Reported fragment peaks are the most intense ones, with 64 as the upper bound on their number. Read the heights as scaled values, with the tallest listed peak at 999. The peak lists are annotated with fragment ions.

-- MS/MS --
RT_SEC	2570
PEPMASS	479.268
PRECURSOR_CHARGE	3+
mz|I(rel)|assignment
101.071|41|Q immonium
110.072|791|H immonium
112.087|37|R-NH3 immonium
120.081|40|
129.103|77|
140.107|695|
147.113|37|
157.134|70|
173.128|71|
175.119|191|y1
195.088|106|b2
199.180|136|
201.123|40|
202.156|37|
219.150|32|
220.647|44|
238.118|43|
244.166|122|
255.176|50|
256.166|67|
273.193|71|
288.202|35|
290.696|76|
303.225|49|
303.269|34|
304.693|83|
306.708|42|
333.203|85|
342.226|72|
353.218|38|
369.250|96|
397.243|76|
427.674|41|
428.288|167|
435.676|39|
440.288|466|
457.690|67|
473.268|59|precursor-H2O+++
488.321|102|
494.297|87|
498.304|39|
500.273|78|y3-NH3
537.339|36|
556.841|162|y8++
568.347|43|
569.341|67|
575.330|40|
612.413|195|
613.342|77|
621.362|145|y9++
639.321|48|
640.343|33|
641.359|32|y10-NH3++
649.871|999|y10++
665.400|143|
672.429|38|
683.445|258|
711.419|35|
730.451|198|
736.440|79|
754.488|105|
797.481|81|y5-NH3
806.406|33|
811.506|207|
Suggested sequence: HGEAQVK[+56.0262]IWRR - high, 90%
Modified residues: propionylation on K7; Molecular formula: C64H102N22O16; Calculated monoisotopic mass: 1434.7844 Da; Share of listed intensity explained: 35%; Cleavages seen: 4 of 10

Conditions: The analysed material came from Homo sapiens. Recorded for this sample: strain: U2OS; material: cells (histone gel bands from total extract). Proteolysis: trypsin. For these measurements the instrument was Q Exactive HF and fragmentation was done by HCD.